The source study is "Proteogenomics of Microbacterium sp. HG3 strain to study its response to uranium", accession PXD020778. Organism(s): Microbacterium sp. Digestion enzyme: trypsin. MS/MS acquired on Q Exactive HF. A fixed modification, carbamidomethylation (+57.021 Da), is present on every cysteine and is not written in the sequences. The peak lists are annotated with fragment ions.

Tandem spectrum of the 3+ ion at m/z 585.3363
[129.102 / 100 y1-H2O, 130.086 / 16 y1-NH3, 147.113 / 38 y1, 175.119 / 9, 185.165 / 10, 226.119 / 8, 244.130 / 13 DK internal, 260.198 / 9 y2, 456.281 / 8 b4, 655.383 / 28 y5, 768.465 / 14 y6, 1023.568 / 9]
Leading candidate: VDKILVGGGM[+15.9949]LFTFLK (0.90)
Mods: oxidation on M10
Molecular formula: C83H136N18O21S
Calculated mass: 1752.9848 Da
Precursor mass error: +1.3 ppm
Matched intensity: 86%
Backbone bonds with an ion: 5 of 15
Order not shown by the fragments: V1-I4, L5-M10, F12-F14